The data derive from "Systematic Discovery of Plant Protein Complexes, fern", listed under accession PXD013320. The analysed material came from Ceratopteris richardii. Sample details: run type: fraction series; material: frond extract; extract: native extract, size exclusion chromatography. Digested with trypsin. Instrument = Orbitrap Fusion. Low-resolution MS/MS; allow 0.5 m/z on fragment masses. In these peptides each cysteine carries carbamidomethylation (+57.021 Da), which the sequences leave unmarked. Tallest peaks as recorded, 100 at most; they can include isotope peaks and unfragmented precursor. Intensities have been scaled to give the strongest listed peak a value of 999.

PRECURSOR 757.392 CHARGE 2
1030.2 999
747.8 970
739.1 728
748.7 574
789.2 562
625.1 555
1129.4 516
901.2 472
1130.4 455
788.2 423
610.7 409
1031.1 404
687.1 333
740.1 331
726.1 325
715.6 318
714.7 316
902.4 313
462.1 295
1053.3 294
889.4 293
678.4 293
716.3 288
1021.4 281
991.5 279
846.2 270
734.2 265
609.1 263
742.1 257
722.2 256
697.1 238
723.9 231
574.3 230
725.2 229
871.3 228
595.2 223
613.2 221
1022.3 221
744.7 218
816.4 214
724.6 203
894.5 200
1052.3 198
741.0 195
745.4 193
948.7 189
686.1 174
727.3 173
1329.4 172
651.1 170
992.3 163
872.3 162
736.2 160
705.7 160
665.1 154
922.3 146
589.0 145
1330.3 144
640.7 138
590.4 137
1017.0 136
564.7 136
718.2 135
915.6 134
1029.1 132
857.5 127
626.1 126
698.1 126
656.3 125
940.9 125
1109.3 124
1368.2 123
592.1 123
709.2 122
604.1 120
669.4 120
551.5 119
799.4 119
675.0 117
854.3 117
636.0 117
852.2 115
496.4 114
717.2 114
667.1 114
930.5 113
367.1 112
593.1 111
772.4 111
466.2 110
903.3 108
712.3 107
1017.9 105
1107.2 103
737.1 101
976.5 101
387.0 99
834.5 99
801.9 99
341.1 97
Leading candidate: ALSIVELYYGEEK
Conf.: near certain
PTMs: none | Calculated monoisotopic mass: 1512.7712 Da | Intensity explained: 31% | Species: Ceratopteris richardii | Precursor neutral mass: 1512.769 Da | Residues the ladder does not order: A1-L2, S3-I4, G10-K13
Matched peaks: 367.1 -> b4-H2O; 387.0 -> y3-H2O; 462.1 -> y4; 466.2 -> b5-H2O; 595.2 -> b6-H2O; 613.2 -> b6; 625.1 -> y5; 626.1 -> y5 13C; 726.1 -> b7; 727.3 -> b7 13C; 788.2 -> y6; 871.3 -> b8-H2O; 872.3 -> b8-H2O 13C; 889.4 -> b8; 901.2 -> y7; 902.4 -> y7 13C; 1030.2 -> y8; 1031.1 -> y8 13C; 1052.3 -> b9; 1129.4 -> y9; 1130.4 -> y9 13C; 1329.4 -> y11; 1330.3 -> y11 13C